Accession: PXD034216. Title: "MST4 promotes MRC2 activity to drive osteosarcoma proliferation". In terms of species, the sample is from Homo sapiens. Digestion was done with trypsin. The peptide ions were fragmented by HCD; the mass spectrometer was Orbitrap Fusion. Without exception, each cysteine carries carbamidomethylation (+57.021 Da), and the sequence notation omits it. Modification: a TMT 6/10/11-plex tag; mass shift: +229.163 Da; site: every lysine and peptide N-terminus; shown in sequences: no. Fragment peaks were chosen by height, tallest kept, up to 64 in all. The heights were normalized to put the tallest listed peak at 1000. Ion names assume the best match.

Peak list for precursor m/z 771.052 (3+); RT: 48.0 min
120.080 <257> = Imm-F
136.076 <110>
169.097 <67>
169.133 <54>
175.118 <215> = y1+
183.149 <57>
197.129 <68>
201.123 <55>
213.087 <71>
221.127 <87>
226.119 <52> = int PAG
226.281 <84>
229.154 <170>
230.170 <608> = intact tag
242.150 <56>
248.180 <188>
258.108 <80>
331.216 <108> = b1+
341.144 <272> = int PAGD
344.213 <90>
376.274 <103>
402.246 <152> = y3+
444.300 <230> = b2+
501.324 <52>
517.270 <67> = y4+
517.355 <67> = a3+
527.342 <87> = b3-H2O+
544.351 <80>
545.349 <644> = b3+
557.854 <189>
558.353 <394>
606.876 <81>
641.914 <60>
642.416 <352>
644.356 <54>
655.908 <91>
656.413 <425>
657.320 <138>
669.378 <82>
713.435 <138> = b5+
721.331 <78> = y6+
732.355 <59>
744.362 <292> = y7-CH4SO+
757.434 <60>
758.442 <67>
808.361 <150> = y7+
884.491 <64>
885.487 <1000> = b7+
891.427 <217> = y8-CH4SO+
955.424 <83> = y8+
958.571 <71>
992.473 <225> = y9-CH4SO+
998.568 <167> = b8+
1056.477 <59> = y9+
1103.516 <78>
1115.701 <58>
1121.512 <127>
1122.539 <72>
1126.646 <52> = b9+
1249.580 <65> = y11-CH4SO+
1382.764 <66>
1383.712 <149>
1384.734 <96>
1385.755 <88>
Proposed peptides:
  TLTPAGDLQETFSGM[Oxidation]DQVR (confidence 0.99)
Molecular formula: C95[13C]4H160N25[15N]O35S; Monoisotopic mass: 2310.1365 Da; Backbone bonds with an ion: 14 of 18; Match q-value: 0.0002; Source protein: Presequence protease, mitochondrial (PITRM1, Q5JRX3); Location: 729-747; Protein's organism: Homo sapiens; Residues the ladder does not order: P4-A5, G6-D7, G14-M15, Q17-V18